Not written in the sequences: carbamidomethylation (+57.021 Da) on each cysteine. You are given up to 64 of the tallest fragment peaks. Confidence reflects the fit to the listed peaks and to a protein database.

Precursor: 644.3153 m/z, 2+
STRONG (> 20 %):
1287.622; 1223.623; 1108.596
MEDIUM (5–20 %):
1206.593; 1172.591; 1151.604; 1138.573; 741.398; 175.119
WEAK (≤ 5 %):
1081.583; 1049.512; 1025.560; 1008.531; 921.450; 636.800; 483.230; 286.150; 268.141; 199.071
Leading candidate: DM[Oxidation]QRPQNVQR
P(correct): 90%
Also possible: none
Monoisotopic mass: 1286.6150 Da | Matched intensity: 42% | Bond coverage: 4 of 9 | Order not fixed by the main ion series: Q3-R4, P5-Q9
Ion assignments:
* 175.12 = y1
* 741.40 = y6
* 1025.56 = y8
* 1172.59 = y9
* 286.15 = y2-NH3
* 1008.53 = y8-NH3
* 1108.60 = y9-CH4SO
* 199.07 = b2-CH4SO
* 483.23 = b4-CH4SO
* 921.45 = b8-CH4SO
* 1049.51 = b9-CH4SO
* 1287.62 = precursor

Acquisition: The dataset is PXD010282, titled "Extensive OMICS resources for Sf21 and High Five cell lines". Species listed for the study: Spodoptera frugiperda and Trichoplusia ni. Digestion enzyme: trypsin. Processing: isotope clusters collapsed and converted to charge 1; other peaks left as measured.